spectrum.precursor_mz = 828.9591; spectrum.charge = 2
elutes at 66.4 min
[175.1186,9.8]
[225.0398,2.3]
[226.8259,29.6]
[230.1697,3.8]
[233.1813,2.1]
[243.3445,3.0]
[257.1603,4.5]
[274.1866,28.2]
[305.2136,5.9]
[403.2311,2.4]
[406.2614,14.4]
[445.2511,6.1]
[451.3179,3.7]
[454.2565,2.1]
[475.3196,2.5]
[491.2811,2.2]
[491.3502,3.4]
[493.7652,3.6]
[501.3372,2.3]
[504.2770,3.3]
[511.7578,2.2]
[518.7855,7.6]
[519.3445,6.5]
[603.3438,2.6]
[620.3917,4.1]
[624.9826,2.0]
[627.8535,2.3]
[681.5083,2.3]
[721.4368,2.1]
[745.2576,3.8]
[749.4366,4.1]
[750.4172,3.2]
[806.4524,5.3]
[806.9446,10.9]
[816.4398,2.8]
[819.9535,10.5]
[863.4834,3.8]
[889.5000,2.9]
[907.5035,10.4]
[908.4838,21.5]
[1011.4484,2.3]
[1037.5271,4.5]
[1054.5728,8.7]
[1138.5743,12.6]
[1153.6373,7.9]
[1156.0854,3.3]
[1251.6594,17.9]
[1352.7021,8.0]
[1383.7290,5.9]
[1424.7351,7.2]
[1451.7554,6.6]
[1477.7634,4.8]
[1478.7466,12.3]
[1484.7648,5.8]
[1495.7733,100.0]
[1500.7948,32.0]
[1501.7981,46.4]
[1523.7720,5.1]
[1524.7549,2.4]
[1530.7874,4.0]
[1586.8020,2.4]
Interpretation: [TMTpro]-TLTEGTFVTEVR [99%]
Elemental formula: C67[13C]7H122N16[15N]2O24
Bond coverage: 11 of 11
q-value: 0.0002
From protein: Ferric uptake regulation protein (fur, Q6MKF0)
Protein's organism: Bdellovibrio bacteriovorus
Residues whose order the peaks leave open: none
Peak assignments: y1 = 175.1186, y2 = 274.1866, y3 = 403.2311, y4 = 504.2770, y5 = 603.3438, y6 = 750.4172, y8 = 908.4838, y9 = 1037.5271, y10 = 1138.5743, y11 = 1251.6594, b1 = 406.2614, b2 = 519.3445, b3 = 620.3917, b4 = 749.4366, b5 = 806.4524, b6 = 907.5035, b7 = 1054.5728, b8 = 1153.6373, b10 = 1383.7290, y2-17 = 257.1603, b2-18 = 501.3372, b6-18 = 889.5000, a2 = 491.3502, a4 = 721.4368, parent-18^2+ = 819.9535, intact tag = 305.2136

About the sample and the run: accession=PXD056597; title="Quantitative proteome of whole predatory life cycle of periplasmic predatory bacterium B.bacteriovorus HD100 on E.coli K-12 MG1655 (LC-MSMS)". Species of origin: Bdellovibrio bacteriovorus HD100. Sample details: strain: HD100 and K-12 MG1655; material: cell pellet; genotype: wild type; medium: Ca/HEPES buffer. Proteolysis was carried out with trypsin. Data were collected on Orbitrap Fusion Lumos.